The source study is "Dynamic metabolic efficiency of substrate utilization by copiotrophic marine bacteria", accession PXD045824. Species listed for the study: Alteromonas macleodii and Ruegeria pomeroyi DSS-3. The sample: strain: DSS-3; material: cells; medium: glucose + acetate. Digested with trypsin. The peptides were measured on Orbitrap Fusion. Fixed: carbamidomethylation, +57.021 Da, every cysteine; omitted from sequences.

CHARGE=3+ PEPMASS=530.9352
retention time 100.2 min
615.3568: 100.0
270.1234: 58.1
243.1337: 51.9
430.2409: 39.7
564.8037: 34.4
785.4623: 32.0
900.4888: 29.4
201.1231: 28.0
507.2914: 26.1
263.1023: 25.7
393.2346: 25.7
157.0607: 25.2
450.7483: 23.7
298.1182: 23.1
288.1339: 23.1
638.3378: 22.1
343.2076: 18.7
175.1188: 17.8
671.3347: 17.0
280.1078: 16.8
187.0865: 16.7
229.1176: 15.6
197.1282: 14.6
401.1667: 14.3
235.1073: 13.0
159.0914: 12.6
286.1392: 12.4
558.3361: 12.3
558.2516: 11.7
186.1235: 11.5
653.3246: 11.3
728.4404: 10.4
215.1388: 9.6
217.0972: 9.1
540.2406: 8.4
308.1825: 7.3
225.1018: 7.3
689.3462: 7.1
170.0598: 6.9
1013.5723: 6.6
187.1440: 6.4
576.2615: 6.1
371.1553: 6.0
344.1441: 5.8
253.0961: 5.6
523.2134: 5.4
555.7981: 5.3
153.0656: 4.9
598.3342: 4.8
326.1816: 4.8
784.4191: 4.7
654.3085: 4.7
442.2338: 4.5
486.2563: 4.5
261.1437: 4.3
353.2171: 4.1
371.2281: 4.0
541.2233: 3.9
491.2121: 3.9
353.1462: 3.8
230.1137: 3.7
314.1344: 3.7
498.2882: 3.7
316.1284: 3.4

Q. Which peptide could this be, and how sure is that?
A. EWFDLDGIGKSPAR (firm)

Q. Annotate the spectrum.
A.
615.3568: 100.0 [y6]
270.1234: 58.1 [none]
243.1337: 51.9 [none]
430.2409: 39.7 [y4]
564.8037: 34.4 [y11^2]
785.4623: 32.0 [y8]
900.4888: 29.4 [y9]
201.1231: 28.0 [internal DL-CO]
507.2914: 26.1 [y10^2]
263.1023: 25.7 [internal FD]
393.2346: 25.7 [y8^2]
157.0607: 25.2 [none]
450.7483: 23.7 [y9^2]
298.1182: 23.1 [b2-H2O]
288.1339: 23.1 [a2]
638.3378: 22.1 [y12^2]
343.2076: 18.7 [y3]
175.1188: 17.8 [y1]
671.3347: 17.0 [none]
280.1078: 16.8 [none]
187.0865: 16.7 [none]
229.1176: 15.6 [internal DL]
197.1282: 14.6 [none]
401.1667: 14.3 [internal DLDG]
235.1073: 13.0 [internal FD-CO]
159.0914: 12.6 [imm. W]
286.1392: 12.4 [internal LDG]
558.3361: 12.3 [y5]
558.2516: 11.7 [none]
186.1235: 11.5 [internal GK]
653.3246: 11.3 [none]
728.4404: 10.4 [y7]
215.1388: 9.6 [none]
217.0972: 9.1 [none]
540.2406: 8.4 [none]
308.1825: 7.3 [y6^2]
225.1018: 7.3 [none]
689.3462: 7.1 [none]
170.0598: 6.9 [none]
1013.5723: 6.6 [y10]
187.1440: 6.4 [none]
576.2615: 6.1 [none]
371.1553: 6.0 [none]
344.1441: 5.8 [internal DLD]
253.0961: 5.6 [none]
523.2134: 5.4 [none]
555.7981: 5.3 [y11-H2O^2]
153.0656: 4.9 [none]
598.3342: 4.8 [y6-NH3]
326.1816: 4.8 [y3-NH3]
784.4191: 4.7 [none]
654.3085: 4.7 [none]
442.2338: 4.5 [y9-NH3^2]
486.2563: 4.5 [none]
261.1437: 4.3 [none]
353.2171: 4.1 [none]
371.2281: 4.0 [none]
541.2233: 3.9 [none]
491.2121: 3.9 [internal FDLD]
353.1462: 3.8 [none]
230.1137: 3.7 [none]
314.1344: 3.7 [none]
498.2882: 3.7 [y10-H2O^2]
316.1284: 3.4 [b2]